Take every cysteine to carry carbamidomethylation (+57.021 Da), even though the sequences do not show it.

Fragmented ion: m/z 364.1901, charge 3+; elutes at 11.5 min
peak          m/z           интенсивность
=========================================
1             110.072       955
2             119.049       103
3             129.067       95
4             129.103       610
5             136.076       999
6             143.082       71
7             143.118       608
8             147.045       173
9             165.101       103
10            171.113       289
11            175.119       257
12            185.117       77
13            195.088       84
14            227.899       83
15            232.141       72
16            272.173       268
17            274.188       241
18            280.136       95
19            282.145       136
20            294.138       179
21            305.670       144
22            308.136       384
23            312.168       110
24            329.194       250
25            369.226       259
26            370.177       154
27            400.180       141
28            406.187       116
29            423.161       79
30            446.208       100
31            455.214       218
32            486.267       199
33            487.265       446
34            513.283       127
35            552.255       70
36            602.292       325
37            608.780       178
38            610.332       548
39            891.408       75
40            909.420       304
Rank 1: KLEDEFPGR - 90%
Modifications: none | Formula: C48H75N13O16 | Share of listed intensity explained: 8% | Bonds covered: 3 of 8 | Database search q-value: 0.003 | Protein: Selenoprotein W (SELENOW, P63302) | Location: 25-33 | Taxon: Homo sapiens | Measured neutral mass: 1089.548 Da
Fragment matches: y3^2 = 165.101, y1 = 175.119, y2 = 232.141, y3-17 = 312.168, y3 = 329.194

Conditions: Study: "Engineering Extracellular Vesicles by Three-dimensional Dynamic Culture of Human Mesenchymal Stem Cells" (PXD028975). The sample comes from Homo sapiens. The study asks how growing human bone marrow mesenchymal stem cells as 3D aggregates under wave motion changes the yield, cargo and function of their extracellular vesicles compared with standard 2D culture. EV protein cargo from 2D and 3D cultures was profiled by proteomics in triplicate, with each sample split into high-pH fractions. Enzyme used for proteolysis: trypsin. The mass spectrometer used for acquisition was Q Exactive HF.